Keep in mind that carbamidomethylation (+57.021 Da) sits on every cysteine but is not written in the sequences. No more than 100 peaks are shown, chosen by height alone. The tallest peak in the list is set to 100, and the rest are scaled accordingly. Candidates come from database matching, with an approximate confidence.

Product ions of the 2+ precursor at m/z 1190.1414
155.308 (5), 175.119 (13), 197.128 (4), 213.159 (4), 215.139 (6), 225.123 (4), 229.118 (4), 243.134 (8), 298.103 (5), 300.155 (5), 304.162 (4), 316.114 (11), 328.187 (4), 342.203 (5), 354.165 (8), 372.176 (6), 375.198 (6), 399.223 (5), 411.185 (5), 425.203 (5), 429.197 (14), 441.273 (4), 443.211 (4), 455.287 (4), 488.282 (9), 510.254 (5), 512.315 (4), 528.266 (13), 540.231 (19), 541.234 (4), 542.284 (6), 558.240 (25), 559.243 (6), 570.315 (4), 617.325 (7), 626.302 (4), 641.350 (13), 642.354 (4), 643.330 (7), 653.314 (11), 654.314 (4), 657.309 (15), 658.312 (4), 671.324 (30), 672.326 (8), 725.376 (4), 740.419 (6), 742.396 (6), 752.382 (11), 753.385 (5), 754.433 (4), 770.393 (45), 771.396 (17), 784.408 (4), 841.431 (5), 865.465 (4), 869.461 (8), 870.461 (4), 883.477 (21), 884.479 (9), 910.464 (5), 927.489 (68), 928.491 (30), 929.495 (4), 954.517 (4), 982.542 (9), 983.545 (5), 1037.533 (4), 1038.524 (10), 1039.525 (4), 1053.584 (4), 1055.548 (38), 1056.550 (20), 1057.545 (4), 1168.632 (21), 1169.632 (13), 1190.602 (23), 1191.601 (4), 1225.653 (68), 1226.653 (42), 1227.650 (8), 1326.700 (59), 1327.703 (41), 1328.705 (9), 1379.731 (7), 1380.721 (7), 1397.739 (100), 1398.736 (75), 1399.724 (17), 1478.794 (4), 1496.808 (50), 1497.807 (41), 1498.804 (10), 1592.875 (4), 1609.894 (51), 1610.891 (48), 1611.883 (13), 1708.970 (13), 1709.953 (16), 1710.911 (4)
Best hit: EIEADLVLVATGIQPNVELAER 99%
Mods: none
Monoisotopic mass: 2378.2693 Da
Mass error: -0.4 ppm
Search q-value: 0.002
Measured neutral mass: 2378.268 Da
Fragment annotation:
175.12 → y1
304.16 → y2
375.20 → y3
488.28 → y4
617.33 → y5
927.49 → y8
1055.55 → y9
1168.63 → y10
1225.65 → y11
1326.70 → y12
1397.74 → y13
1496.81 → y14
1609.89 → y15
1708.97 → y16
243.13 → b2
372.18 → b3
443.21 → b4
558.24 → b5
671.32 → b6
770.39 → b7
883.48 → b8
982.54 → b9
1053.58 → b10
910.46 → y8-NH3
1037.53 → y9-H2O
1038.52 → y9-NH3
1379.73 → y13-H2O
1380.72 → y13-NH3
1478.79 → y14-H2O
1592.88 → y15-NH3
225.12 → b2-H2O
354.17 → b3-H2O
425.20 → b4-H2O
540.23 → b5-H2O
653.31 → b6-H2O
752.38 → b7-H2O
865.47 → b8-H2O
215.14 → a2
643.33 → a6
742.40 → a7
213.16 → int(LV)
229.12 → int(DL)
298.10 → int(EAD-H2O)
300.16 → int(ADL)
316.11 → int(EAD)
328.19 → int(DLV)
342.20 → int(VEL)
399.22 → int(ADLV)
429.20 → int(IEAD)
441.27 → int(DLVL)
541.23 → b5-H2O+i
559.24 → b5+i
654.31 → b6-H2O+i
672.33 → b6+i
753.39 → b7-H2O+i
771.40 → b7+i
884.48 → b8+i
928.49 → y8+i
929.50 → y8+2i
983.55 → b9+i
1039.53 → y9-NH3+i
1056.55 → y9+i
1057.55 → y9+2i
1169.63 → y10+i
1226.65 → y11+i
1227.65 → y11+2i
1327.70 → y12+i
1328.71 → y12+2i
1398.74 → y13+i
1497.81 → y14+i
1498.80 → y14+2i
1610.89 → y15+i
1611.88 → y15+2i

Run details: The sample: organism: Metallosphaera javensis and Candidatus Micrarchaeota ARM-1; material: whole cells; treatment: co-culture with symbiont ARM-1. The digest was prepared with trypsin. Mass spectrometer Orbitrap Exploris 480, fragmentation HCD.